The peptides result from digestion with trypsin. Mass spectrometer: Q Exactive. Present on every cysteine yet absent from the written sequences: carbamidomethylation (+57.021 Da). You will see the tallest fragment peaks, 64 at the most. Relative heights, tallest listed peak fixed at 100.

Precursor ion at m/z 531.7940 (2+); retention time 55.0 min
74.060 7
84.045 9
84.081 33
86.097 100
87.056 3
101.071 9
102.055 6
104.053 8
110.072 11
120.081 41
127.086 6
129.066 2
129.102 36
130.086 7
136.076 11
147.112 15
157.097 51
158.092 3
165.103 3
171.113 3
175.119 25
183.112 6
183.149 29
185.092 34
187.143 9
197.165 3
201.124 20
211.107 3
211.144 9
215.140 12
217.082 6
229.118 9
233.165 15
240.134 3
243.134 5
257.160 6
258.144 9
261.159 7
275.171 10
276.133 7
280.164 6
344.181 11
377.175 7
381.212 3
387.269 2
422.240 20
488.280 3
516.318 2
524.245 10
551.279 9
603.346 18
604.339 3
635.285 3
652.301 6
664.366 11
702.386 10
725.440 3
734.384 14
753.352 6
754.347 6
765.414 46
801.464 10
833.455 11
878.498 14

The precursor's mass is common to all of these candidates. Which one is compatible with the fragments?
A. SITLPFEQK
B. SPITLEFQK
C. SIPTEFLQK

B
Matches (b and y ions) = 6 for A, 9 for B and 6 for C.

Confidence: firm
Assignments:
  86.097 immonium L/I
  157.097 a2
  765.414 y6
  120.081 immonium F
  129.102 y1-H2O
  185.092 b2
  84.081 immonium K-NH3
  183.149 internal PI-CO
  422.240 y3
  147.112 y1
  878.498 y7
  215.140 internal IT
  664.366 y5
  344.181 internal TLE
  275.171 y2
  551.279 y4
  258.144 y2-NH3
  211.144 internal PI
  187.143 internal IT-CO
  101.071 immonium Q
  84.045 immonium E-H2O
  276.133 internal FQ
  74.060 immonium T
  130.086 y1-NH3
  102.055 immonium E
  280.164 b3-H2O
  257.160 y2-H2O
  243.134 internal LE
  381.212 b4-H2O
  488.280 y8++
Another precursor seems to contribute: KLISPANLTQFSDR/3 at m/z 530.63, with y1 175.119, y3 377.175, y4 524.245, y5 652.301, y6 753.352